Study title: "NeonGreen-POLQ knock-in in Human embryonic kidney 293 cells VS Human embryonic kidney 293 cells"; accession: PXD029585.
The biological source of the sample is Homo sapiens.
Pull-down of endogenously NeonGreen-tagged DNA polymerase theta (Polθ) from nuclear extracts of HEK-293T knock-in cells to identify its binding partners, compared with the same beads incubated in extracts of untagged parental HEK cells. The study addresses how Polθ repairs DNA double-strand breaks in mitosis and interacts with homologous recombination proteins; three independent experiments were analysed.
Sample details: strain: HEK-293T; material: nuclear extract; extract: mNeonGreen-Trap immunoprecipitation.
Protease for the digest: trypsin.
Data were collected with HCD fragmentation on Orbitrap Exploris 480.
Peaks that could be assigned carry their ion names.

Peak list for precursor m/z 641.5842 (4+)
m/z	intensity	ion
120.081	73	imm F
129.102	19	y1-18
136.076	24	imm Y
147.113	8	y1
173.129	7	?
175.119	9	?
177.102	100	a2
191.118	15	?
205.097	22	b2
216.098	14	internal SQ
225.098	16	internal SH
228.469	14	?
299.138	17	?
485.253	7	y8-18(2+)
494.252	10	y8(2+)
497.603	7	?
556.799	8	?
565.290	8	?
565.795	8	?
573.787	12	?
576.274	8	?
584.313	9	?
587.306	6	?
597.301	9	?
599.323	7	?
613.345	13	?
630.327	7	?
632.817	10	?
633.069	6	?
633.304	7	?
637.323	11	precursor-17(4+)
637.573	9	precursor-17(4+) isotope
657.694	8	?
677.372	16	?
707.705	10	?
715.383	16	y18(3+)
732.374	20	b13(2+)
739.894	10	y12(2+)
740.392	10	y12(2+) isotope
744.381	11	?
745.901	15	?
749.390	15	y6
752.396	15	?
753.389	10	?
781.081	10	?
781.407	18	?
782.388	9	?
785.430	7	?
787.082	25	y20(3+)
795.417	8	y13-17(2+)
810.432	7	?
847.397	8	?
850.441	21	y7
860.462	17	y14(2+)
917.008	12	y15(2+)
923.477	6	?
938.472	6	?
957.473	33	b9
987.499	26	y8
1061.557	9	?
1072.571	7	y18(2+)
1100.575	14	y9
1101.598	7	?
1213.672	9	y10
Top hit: GFSQSSHLIQHQIIHTGERPYK - 99%
Modified residues: none
Precursor error: -0.6 ppm
Bond coverage: 12 of 21
From protein: Zinc finger protein 16 (ZNF16, P17020)
Protein positions: 609-630